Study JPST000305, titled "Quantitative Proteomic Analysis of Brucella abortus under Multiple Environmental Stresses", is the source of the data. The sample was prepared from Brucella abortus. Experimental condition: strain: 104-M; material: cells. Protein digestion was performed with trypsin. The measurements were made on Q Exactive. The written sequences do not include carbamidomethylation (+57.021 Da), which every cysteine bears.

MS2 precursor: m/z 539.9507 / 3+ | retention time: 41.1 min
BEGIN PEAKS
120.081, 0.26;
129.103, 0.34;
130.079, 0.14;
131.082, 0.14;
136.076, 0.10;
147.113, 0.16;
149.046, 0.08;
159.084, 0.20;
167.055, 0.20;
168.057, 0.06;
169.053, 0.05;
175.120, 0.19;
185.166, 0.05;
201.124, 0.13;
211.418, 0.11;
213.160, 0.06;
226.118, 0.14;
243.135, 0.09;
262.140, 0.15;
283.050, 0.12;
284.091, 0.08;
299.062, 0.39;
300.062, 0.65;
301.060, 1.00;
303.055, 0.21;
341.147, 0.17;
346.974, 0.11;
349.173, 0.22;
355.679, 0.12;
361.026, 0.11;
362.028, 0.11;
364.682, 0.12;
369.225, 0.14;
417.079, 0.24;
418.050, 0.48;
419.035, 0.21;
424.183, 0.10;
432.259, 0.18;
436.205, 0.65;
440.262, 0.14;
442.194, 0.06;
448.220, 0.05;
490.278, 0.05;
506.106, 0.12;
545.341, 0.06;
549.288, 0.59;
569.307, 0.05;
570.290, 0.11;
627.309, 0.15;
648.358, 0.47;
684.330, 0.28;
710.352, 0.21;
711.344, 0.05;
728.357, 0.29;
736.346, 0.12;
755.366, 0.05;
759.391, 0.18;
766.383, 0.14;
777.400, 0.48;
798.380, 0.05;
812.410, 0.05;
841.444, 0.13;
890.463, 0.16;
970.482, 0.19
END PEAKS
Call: SAKPQDTLEVLSSDK
Confidence: 0.99
Not ruled out: none found
Chemical formula: C68H116N18O27
Theoretical neutral mass: 1616.8257 Da
Matched intensity: 39%
Order taken from the database: S1-D6
Fragment ions: y1-H2O 129.103 | a2 131.082 | y1 147.113 | y2 262.140 | internal-PQD 341.147 | y3 349.173 | b7-H2O^2+ 355.679 | b7^2+ 364.682 | y4 436.205 | internal-PQDT 442.194 | y5 549.288 | b6 627.309 | y6 648.358 | b7-H2O 710.352 | b7 728.357 | y7-H2O 759.391 | y7 777.400 | b8 841.444 | b9 970.482